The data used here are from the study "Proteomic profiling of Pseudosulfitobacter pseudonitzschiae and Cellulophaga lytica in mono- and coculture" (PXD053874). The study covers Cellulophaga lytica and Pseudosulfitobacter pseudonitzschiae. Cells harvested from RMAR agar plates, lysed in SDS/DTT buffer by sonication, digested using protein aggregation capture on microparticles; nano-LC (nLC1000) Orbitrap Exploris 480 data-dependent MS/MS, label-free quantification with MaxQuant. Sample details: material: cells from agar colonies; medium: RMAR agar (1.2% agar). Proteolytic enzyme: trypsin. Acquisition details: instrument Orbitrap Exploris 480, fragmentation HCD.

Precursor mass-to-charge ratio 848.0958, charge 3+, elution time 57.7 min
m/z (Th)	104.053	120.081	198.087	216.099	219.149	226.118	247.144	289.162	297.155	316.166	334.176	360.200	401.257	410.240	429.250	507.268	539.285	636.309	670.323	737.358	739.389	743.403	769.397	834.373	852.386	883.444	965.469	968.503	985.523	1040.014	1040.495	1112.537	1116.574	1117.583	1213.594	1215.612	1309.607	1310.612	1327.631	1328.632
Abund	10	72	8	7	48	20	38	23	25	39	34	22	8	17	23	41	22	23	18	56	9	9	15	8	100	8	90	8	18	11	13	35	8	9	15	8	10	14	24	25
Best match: FVSLPQALEMVNTFLDTEFAGGR 0.99
Elemental formula: C115H176N28O35S
Calculated mass: 2541.2574 Da
Precursor mass error: +3.2 ppm
Share of listed intensity explained: 91%
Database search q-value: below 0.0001
From protein: Sugar-phosphate isomerase, RpiB/LacA/LacB family (Celly_1312, F0RH99)
Protein's organism: Cellulophaga lytica
Stretches of unproven order: F1-V2, L4-A7, L8-M10, G21-R23
Fragment matches: immonium M (104.053); immonium F (120.081); internal-NT-H2O (198.087); internal-NT (216.099); a2 (219.149); internal-PQ (226.118); b2 (247.144); y3 (289.162); internal-PQA (297.155); b3-H2O (316.166); b3 (334.176); y4 (360.200); internal-LPQA (410.240); b4-H2O (429.250); y5 (507.268); internal-PQALE (539.285); y6 (636.309); internal-PQALEM (670.323); y7 (737.358); b7 (743.403); y8-H2O (834.373); y8 (852.386); y9 (965.469); b9-NH3 (968.503); y10 (1112.537); b10 (1116.574); b10 M+1 (1117.583); y11 (1213.594); y12-H2O (1309.607); y12-NH3 (1310.612); y12 (1327.631); y12 M+1 (1328.632)